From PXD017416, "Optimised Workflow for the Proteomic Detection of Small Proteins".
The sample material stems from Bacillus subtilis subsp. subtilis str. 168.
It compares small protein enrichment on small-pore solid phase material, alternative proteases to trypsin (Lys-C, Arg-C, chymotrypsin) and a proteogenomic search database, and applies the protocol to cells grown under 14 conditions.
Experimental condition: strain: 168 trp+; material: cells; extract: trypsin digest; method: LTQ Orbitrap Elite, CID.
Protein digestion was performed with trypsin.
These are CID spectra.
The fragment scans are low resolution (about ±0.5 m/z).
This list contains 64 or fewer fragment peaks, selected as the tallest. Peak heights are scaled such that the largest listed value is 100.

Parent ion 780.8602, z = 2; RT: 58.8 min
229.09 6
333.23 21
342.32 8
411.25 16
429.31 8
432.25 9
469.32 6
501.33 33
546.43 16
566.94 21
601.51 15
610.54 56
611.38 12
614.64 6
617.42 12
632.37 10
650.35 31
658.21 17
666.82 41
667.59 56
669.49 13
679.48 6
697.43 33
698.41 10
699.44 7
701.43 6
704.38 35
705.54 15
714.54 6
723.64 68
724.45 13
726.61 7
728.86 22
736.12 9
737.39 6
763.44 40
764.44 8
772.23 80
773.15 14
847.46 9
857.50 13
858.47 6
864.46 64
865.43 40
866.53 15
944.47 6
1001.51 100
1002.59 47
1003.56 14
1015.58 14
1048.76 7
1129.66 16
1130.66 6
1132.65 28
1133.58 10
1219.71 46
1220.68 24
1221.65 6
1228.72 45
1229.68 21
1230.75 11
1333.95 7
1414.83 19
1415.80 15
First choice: DILSMHC[+57.0215]SANVGEK - 0.99
PTMs: carbamidomethylation on C7
Formula: C63H105N19O23S2
Explained intensity: 76%
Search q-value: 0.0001
Protein match: Phosphoenolpyruvate carboxykinase (ATP) (pckA, P54418)
Protein's organism: Bacillus subtilis
Residues the ladder does not order: G12-E13
Peak labels: 1001.51 (y9), 772.23 (precursor-H2O++), 723.64 (y13++), 864.46 (y8), 610.54 (y11++), 1002.59 (y9 M+1), 1219.71 (y11), 1228.72 (b11), 666.82 (y12++), 865.43 (y8 M+1), 704.38 (y7), 697.43 (b6), 501.33 (y9++), 1132.65 (y10), 1220.68 (y11 M+1), 1229.68 (b11 M+1), 566.94 (y10++), 333.23 (y3), 1414.83 (b13), 411.25 (b4-H2O), 546.43 (y5), 1129.66 (b10), 705.54 (y7 M+1), 1415.80 (b13 M+1), 601.51 (y11-H2O++), 1015.58 (b9), 857.50 (b7), 669.49 (a6), 617.42 (y6), 698.41 (b6 M+1), 1133.58 (y10 M+1), 432.25 (y4), 847.46 (y8-NH3), 429.31 (b4), 342.32 (b3), 1130.66 (b10 M+1), 944.47 (b8), 229.09 (b2), 858.47 (b7 M+1), 714.54 (y13-H2O++), 679.48 (b6-H2O)